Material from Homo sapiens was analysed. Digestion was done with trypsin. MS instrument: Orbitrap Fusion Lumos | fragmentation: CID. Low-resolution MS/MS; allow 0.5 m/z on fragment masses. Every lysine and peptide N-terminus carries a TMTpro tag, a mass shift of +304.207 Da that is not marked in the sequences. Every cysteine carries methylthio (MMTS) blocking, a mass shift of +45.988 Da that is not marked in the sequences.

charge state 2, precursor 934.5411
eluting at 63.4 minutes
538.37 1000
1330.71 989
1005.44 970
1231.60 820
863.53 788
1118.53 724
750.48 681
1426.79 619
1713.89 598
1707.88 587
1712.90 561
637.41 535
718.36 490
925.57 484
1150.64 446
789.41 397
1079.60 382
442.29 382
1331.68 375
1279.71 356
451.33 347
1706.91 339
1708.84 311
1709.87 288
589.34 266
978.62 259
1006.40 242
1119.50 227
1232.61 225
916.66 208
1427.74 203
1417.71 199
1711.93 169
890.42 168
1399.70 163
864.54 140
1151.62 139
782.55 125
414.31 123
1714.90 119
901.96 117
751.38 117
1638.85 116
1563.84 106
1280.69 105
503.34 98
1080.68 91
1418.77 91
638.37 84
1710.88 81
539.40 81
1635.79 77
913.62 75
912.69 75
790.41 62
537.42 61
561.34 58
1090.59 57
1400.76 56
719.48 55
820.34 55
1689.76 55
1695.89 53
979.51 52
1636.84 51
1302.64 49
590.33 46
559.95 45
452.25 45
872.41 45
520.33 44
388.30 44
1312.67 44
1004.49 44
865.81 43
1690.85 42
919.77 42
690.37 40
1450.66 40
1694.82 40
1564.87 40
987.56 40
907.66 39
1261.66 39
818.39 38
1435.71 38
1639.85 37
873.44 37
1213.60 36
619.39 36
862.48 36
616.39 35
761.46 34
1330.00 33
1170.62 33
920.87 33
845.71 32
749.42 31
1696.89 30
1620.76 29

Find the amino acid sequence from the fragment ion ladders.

Precursor m/z 934.5411, charge 2+, neutral mass 1867.068 Da.

y series | from C-terminus | start H2O + H+ (19.018):
y1 451.33: +432.31 = K(+304.21)
y2 538.37: +87.04 = S
y3 637.41: +99.04 = V
y4 750.48: +113.07 = L/I
y5 863.53: +113.05 = L/I
y6 978.62: +115.09 = D
y7 1079.60: +100.98 = T
y8 1150.64: +71.04 = A
y9 1279.71: +129.07 = E
y10 1426.79: +147.08 = F
Step from the last y ion to MH+: 441.28 = H with the terminal +304.21

b ladder from the N-terminus, baseline proton = 1.007:
b1 442.29: +441.28 = H with the terminal +304.21
b2 589.34: +147.05 = F
b3 718.36: +129.02 = E
b4 789.41: +71.05 = A
b5 890.42: +101.01 = T
b6 1005.44: +115.02 = D
b7 1118.53: +113.09 = L/I
b8 1231.60: +113.07 = L/I
b9 1330.71: +99.11 = V
b10 1417.71: +87.00 = S
The gap from the last b ion to the whole peptide (MH+, less water) is 432.35, which corresponds to K(+304.21)

HFEATDILVSK is the matched peptide, and its calculated mass is 1867.070 Da. Note that the steps do not separate L from I.

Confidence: 0.99
Annotation: 414.31 -> a1; 442.29 -> b1; 451.33 -> y1; 452.25 -> y1 13C; 503.34 -> b6²⁺; 520.33 -> y2-H2O; 538.37 -> y2; 539.40 -> y2 13C; 561.34 -> a2; 589.34 -> b2; 590.33 -> b2 13C; 619.39 -> y3-H2O; 637.41 -> y3; 638.37 -> y3 13C; 690.37 -> a3; 718.36 -> b3; 719.48 -> b3 13C; 750.48 -> y4; 751.38 -> y4 13C; 761.46 -> a4; 789.41 -> b4; 790.41 -> b4 13C; 862.48 -> a5; 863.53 -> y5; 864.54 -> y5 13C; 872.41 -> b5-H2O; 890.42 -> b5; 925.57 -> prec-H2O²⁺; 978.62 -> y6; 979.51 -> y6 13C; 987.56 -> b6-H2O; 1005.44 -> b6; 1006.40 -> b6 13C; 1079.60 -> y7; 1080.68 -> y7 13C; 1090.59 -> a7; 1118.53 -> b7; 1119.50 -> b7 13C; 1150.64 -> y8; 1151.62 -> y8 13C; 1213.60 -> b8-H2O; 1231.60 -> b8; 1232.61 -> b8 13C; 1261.66 -> y9-H2O; 1279.71 -> y9; 1280.69 -> y9 13C; 1312.67 -> b9-H2O; 1330.71 -> b9; 1331.68 -> b9 13C; 1399.70 -> b10-H2O; 1400.76 -> b10-H2O 13C; 1417.71 -> b10; 1418.77 -> b10 13C; 1426.79 -> y10; 1427.74 -> y10 13C